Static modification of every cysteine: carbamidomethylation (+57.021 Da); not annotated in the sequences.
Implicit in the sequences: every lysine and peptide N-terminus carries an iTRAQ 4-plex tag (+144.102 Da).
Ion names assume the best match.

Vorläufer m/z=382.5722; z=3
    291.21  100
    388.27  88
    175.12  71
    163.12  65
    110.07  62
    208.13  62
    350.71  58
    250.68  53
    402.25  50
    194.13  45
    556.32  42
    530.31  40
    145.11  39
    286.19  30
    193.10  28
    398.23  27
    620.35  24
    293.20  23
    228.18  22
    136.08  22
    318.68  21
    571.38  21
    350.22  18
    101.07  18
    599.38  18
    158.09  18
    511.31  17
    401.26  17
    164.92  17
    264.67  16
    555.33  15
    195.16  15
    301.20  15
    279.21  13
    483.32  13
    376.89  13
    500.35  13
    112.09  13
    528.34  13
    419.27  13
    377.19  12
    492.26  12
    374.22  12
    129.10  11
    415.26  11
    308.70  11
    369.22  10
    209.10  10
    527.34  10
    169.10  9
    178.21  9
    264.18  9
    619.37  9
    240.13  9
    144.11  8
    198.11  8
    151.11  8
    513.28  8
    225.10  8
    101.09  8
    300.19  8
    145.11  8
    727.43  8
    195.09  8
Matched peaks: 291.21 -> y1 | 419.27 -> y2 | 151.11 -> b1^2 | 415.26 -> b2 | 208.13 -> b2^2 | 528.34 -> b3 | 264.67 -> b3^2 | 599.38 -> b4 | 300.19 -> b4^2 | 727.43 -> b5 | 401.26 -> y2-H2O | 402.25 -> y2-NH3 | 530.31 -> y3-NH3 | 398.23 -> b2-NH3 | 511.31 -> b3-NH3 | 500.35 -> a3 | 571.38 -> a4 | 376.89 -> p-NH3^3 | 101.07 -> imm(Q) | 112.09 -> imm(R-NH3) | 145.11 -> cleaved tag
Sequence: RNLAQQK
Assignment confidence: near certain, 99%
Chemical formula: C43[13C]6H88N16[15N]2O13 | Monoisotopic mass: 1144.6920 Da | Error: +2.4 ppm | Backbone bonds with an ion: 6 of 6 | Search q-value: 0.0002 | Source protein: Coiled-coil domain-containing protein 146 (Ccdc146, E9Q9F7) | Residues: 440-446 | Species: Mus musculus

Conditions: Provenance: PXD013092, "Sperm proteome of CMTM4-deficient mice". The sample derives from Mus musculus. The sample was digested using trypsin. Acquisition was done on Q Exactive.